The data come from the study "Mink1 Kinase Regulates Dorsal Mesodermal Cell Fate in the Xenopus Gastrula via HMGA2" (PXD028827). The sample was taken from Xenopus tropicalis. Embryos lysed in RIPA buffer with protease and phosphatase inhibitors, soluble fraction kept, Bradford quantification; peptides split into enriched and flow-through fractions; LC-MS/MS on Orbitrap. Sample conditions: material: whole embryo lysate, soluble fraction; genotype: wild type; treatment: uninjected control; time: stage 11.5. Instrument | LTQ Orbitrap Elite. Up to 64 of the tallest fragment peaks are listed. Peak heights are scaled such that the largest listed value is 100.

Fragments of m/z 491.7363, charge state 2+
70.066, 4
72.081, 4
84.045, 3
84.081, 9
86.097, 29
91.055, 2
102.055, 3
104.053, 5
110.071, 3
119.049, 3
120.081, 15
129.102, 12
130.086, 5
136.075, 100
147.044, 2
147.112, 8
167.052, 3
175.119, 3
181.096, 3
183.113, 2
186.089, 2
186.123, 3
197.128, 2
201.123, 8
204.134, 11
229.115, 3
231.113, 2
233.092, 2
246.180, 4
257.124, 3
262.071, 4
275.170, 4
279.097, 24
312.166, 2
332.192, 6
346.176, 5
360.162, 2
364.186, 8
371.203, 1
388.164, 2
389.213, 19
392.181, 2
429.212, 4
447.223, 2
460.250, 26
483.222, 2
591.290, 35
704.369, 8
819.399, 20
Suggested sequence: YN(+0.98)LMAGGAGK, probability 99%
Modifications: deamidation on N2; Backbone bonds with an ion: 9 of 9; Stretches of unproven order: none
Annotation: 84.081 = imm. K-NH3; 86.097 = imm. L/I; 104.053 = imm. M; 129.102 = y1-H2O; 130.086 = y1-NH3; 136.075 = imm. Y; 147.112 = y1; 186.089 = AGG internal; 186.123 = y2-H2O; 201.123 = N(+0.98)L-CO internal; 204.134 = y2; 229.115 = N(+0.98)L internal; 257.124 = AGGA internal; 262.071 = b2-NH3; 275.170 = y3; 279.097 = b2; 332.192 = y4; 360.162 = N(+0.98)LM internal; 364.186 = a3; 389.213 = y5; 392.181 = b3; 460.250 = y6; 483.222 = p-NH3²⁺; 591.290 = y7; 704.369 = y8; 819.399 = y9